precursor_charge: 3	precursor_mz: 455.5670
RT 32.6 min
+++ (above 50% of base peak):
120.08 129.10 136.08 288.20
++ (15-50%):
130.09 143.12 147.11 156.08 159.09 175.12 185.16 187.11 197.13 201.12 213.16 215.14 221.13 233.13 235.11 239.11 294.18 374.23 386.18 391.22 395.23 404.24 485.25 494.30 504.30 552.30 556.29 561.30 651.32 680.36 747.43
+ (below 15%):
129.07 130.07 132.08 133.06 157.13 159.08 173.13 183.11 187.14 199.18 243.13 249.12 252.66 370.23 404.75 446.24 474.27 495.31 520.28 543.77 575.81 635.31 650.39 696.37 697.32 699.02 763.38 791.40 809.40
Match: THFVAEGEVTFK
Certainty: almost certain
PTMs: none; Precursor mass error: +1.4 ppm; Explained intensity: 34%; Bond coverage: 9 of 11
Fragment matches: imm F 120.08 | y1-H2O 129.10 | y1-NH3 130.09 | y1 147.11 | b2 239.11 | y2 294.18 | b3 386.18 | y3 395.23 | b4 485.25 | y4 494.30 | b5 556.29 | y6 680.36 | y7-H2O 791.40 | y7 809.40

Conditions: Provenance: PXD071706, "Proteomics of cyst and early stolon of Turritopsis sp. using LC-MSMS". Conditions of this sample: organism: Turritopsis sp; material: early stolon; treatment: mechanical injury. Proteins were subjected to digestion with trypsin. Peptides were fragmented with HCD and the spectra were recorded on LTQ Orbitrap.